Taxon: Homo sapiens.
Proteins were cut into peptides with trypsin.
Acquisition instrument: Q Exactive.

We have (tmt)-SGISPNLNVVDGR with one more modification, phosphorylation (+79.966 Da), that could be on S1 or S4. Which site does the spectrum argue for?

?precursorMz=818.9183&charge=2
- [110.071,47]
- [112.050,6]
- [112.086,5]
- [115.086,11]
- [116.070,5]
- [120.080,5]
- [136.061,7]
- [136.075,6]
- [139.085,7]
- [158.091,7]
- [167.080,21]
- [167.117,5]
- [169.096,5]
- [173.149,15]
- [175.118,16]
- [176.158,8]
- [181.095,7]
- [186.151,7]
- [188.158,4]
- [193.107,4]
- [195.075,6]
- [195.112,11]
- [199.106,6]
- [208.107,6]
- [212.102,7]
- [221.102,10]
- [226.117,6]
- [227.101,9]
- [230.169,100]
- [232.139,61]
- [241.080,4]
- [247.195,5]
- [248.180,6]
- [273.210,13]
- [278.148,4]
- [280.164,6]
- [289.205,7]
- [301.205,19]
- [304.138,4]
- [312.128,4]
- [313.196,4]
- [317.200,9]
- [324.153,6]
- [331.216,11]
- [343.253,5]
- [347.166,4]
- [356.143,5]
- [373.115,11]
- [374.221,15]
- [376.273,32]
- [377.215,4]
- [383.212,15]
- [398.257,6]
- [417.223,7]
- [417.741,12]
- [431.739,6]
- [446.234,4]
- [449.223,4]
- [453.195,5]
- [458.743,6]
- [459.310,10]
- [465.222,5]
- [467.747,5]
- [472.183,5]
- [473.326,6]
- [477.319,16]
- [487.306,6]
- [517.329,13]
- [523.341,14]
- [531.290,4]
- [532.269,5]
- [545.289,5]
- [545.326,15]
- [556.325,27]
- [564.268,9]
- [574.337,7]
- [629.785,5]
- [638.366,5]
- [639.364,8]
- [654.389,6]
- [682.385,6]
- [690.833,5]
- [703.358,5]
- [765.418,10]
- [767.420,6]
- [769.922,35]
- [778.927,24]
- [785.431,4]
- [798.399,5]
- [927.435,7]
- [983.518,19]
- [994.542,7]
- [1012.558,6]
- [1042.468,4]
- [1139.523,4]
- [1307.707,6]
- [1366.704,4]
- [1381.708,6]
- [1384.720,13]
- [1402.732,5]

The ion evidence from b1 at 317.200, b2 at 374.221 and b3 at 487.306 matches a modified S4 and not a modification on S1. The modified site is S4, giving (tmt)-SGIS(ph)PNLNVVDGR.

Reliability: 0.99
Fragment ions: 112.086 -> imm(R-NH3); 158.091 -> y1-NH3; 175.118 -> y1; 230.169 -> whole tag; 232.139 -> y2; 289.205 -> a1; 317.200 -> b1; 347.166 -> y3; 374.221 -> b2; 446.234 -> y4; 459.310 -> a3; 487.306 -> b3; 556.325 -> b4-H3PO4; 767.420 -> b6-H3PO4; 769.922 -> precursor-H3PO4^2; 983.518 -> y9; 994.542 -> b8-H3PO4; 1307.707 -> b11-H3PO4